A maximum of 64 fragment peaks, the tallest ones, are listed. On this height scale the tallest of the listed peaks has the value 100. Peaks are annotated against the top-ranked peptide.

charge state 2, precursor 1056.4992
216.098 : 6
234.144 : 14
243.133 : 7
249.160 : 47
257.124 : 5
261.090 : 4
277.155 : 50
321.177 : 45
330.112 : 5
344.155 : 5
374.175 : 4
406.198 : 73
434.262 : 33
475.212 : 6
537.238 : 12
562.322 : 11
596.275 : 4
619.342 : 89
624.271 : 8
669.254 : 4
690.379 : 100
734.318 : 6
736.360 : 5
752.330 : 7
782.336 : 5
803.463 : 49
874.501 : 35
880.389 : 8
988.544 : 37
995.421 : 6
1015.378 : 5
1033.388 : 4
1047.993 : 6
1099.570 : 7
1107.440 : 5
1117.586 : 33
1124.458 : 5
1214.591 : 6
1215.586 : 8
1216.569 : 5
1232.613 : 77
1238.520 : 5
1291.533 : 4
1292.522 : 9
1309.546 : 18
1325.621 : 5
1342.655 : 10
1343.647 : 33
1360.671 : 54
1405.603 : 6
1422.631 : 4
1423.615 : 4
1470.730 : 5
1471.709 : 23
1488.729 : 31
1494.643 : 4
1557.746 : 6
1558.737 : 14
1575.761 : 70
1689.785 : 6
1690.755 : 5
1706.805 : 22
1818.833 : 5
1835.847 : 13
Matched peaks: 234.144 y2+ +SK | 321.177 y3+ +S | 434.262 y4+ +L | 562.322 y5+ +Q | 619.342 y6+ +G | 690.379 y7+ +A | 803.463 y8+ +L | 874.501 y9+ +A | 988.544 y10+ +N | 1117.586 y11+ +E | 1232.613 y12+ +D | 1360.671 y13+ +Q | 1488.729 y14+ +Q | 1575.761 y15+ +S | 1706.805 y16+ +M | 1835.847 y17+ +E | 277.155 b2+ +YL | 406.198 b3+ +E | 537.238 b4+ +M | 624.271 b5+ +S | 752.330 b6+ +Q | 880.389 b7+ +Q | 995.421 b8+ +D | 1124.458 b9+ +E | 1309.546 b11+ +NA | 1422.631 b12+ +L | 1099.570 y11-H2O+ | 1215.586 y12-NH3+ | 1342.655 y13-H2O+ | 1343.647 y13-NH3+ | 1470.730 y14-H2O+ | 1471.709 y14-NH3+ | 736.360 y14-NH3++ | 1557.746 y15-H2O+ | 1558.737 y15-NH3+ | 1689.785 y16-NH3+ | 1818.833 y17-NH3+ | 734.318 b6-H2O+ | 1107.440 b9-NH3+ | 1291.533 b11-H2O+ | 1292.522 b11-NH3+ | 1405.603 b12-NH3+ | 249.160 a2+ | 596.275 a5+ | 1047.993 prec-NH3++ | 216.098 SQ internal | 243.133 LE internal | 257.124 QQ internal | 261.090 EM internal | 344.155 SQQ internal | 374.175 LEM internal
Suggested sequence: YLEMSQQDENALAGQLSSK (99%)
Elemental formula: C88H142N24O34S; Explained intensity: 95%; Backbone bonds with an ion: 16 of 18; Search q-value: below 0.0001; Organism: Ferrimicrobium acidiphilum; Measured neutral mass: 2110.984 Da

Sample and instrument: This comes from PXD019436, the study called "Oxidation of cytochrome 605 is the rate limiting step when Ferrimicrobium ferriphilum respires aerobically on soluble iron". Sample origin: Ferrimicrobium acidiphilum DSM 19497. Digestion protease: trypsin. How were the spectra acquired? On Orbitrap Fusion, using HCD.